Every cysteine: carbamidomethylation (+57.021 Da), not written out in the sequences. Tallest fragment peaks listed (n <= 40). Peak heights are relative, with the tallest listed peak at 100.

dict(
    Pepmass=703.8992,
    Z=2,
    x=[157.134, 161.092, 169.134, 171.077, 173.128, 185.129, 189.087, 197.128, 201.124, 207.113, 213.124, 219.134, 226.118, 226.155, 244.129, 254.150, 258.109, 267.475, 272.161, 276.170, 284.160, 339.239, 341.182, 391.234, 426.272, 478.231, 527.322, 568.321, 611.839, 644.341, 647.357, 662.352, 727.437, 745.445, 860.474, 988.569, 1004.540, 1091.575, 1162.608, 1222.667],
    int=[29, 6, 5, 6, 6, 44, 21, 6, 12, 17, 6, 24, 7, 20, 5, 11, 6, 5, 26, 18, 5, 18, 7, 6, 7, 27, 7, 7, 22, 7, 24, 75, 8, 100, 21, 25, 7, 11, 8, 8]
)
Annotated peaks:
219.134  y(2)
745.445  y(7)
860.474  y(8)
988.569  y(9)
568.321  y(10)^2+
1222.667  y(11)
611.839  y(11)^2+
647.357  y(12)^2+
185.129  b(2)
272.161  b(3)
662.352  b(6)
201.124  y(2)-H2O
727.437  y(7)-H2O
254.150  b(3)-H2O
644.341  b(6)-H2O
157.134  a(2)
161.092  internal-ST-CO
171.077  internal-ST-H2O
189.087  internal-ST
226.155  internal-PK
244.129  internal-KD
276.170  internal-FK
339.239  internal-PKI
341.182  internal-KDP
426.272  internal-PKIS
478.231  internal-SFKD
527.322  internal-PKIST
Leading candidate: IASFKDPKISTSL (99%)
Modifications: none
Molecular formula: C64H107N15O20
Calculated monoisotopic mass: 1405.7817 Da
Error: +1.5 ppm
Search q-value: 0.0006
Taxon: Mus musculus
Precursor neutral mass: 1405.784 Da

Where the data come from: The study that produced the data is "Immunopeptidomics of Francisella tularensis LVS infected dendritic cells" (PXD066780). There was no protease digestion in this experiment. Acquisition instrument: Q Exactive.